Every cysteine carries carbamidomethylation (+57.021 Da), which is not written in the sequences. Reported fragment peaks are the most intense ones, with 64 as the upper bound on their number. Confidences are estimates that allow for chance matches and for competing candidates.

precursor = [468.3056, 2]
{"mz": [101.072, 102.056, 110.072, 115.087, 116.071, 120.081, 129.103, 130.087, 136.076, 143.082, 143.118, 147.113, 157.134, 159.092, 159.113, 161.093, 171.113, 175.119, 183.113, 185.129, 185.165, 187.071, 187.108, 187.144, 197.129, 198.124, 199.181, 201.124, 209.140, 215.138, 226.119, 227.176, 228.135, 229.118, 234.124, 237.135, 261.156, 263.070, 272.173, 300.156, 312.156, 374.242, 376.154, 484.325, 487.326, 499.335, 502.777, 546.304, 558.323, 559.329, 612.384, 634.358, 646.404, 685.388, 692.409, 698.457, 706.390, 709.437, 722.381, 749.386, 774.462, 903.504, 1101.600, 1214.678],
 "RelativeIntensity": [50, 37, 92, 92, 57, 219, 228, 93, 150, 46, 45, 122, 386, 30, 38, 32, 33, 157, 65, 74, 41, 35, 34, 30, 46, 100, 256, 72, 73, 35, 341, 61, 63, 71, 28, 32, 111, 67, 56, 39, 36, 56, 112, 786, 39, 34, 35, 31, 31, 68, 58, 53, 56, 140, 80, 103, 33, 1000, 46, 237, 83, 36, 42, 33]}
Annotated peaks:
175.119	y1 +R
484.325	y4 +PVI
612.384	y5 +Q
709.437	y6 +P
227.176	b2 +IL
692.409	y6-NH3
199.181	a2
101.072	immonium Q
Putative peptide: ILPQPVIR
How sure: 0.90
Close rivals: none
Modifications: none; Elemental formula: C44H78N12O10; Monoisotopic mass: 934.5964 Da; Error: +0.3 ppm; Explained intensity: 36%; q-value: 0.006; Protein: Glycosylphosphatidylinositol (GPI) anchor, putative (Tb04.29M18.520, Q583K1); Taxon: Trypanosoma brucei; Neutral mass: 934.597 Da

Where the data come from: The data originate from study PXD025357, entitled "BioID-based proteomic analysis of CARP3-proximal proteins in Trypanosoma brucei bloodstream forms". Sampled organism(s): Trypanosoma brucei. For digestion, trypsin was used. The instrument used was Q Exactive. Charge deconvolution was applied to those fragments whose charge was readable.